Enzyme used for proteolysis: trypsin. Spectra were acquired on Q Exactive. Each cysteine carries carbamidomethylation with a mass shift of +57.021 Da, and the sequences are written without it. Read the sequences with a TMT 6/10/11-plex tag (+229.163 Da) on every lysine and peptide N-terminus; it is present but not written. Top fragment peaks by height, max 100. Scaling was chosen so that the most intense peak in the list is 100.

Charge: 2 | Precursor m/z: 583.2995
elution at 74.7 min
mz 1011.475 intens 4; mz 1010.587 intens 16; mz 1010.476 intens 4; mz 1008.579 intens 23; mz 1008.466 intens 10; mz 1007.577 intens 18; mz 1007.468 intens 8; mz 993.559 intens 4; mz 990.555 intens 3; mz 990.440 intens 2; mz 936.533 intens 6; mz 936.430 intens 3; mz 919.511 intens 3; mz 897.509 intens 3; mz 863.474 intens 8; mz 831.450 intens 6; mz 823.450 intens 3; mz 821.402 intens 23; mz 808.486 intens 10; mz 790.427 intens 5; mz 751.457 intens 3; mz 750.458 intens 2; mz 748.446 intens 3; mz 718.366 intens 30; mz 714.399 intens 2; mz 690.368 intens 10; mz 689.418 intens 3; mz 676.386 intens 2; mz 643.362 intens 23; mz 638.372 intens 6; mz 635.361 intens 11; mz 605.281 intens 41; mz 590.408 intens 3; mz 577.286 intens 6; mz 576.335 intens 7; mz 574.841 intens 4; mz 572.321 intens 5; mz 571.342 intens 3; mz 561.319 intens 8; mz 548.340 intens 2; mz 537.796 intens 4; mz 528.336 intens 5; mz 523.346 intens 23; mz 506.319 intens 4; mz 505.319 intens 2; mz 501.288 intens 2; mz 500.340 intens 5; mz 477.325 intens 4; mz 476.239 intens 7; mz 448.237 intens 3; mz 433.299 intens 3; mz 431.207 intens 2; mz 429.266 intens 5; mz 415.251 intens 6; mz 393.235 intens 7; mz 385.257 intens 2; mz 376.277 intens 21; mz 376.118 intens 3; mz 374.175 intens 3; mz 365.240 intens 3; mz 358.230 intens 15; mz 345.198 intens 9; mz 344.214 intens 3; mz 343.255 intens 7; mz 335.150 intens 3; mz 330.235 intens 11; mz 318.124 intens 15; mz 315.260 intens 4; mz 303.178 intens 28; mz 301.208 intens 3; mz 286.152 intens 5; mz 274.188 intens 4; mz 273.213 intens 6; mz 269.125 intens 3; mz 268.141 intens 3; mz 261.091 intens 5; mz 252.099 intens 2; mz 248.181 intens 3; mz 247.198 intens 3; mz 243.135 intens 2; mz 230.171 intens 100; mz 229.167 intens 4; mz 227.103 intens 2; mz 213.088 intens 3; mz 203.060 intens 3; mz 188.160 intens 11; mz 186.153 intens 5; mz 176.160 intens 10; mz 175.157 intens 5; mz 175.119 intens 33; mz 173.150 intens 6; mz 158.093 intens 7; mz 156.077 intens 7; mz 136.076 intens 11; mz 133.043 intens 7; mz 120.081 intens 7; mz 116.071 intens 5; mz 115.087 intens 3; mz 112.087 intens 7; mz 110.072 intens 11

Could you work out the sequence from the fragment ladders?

The precursor at m/z 583.2995, charge 2+, has a neutral mass of 1164.584 Da.

The y ions, taken from the C-terminus, build up from water plus a proton (19.018):
y1 175.119: +156.101 = R
y2 335.150: +160.031 = C(+57.02)
y3 448.237: +113.087 = L/I
y4 561.319: +113.082 = L/I
y5 690.368: +129.049 = E
y6 821.402: +131.034 = M
The whole peptide (MH+) lies 344.19 above the last y ion, matching D with the terminal +229.16

b series, read from the N-terminus, starting from a proton (1.007):
b1 345.198: +344.191 = D with the terminal +229.16
b2 476.239: +131.041 = M
b3 605.281: +129.042 = E
b4 718.366: +113.085 = L/I
b5 831.450: +113.084 = L/I
Whole peptide (MH+, less water) minus the last b ion: 316.13 = possibly C(+57.02) + R

Match = DMELICR, mass (calc.) = 1164.583 Da. The ladders do not distinguish L from I.

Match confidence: 99%
Fragment assignments: 230.171 whole tag, 605.281 b_3, 175.119 y_1, 718.366 b_4, 821.402 y_6, 318.124 y_2-NH3, 690.368 y_5, 345.198 b_1, 561.319 y_4, 133.043 C(cam) immonium, 476.239 b_2, 158.093 y_1-NH3, 112.087 R-NH3 immonium, 577.286 a_3, 831.450 b_5, 335.150 y_2, 448.237 y_3, 374.175 internal-MEL, 431.207 y_3-NH3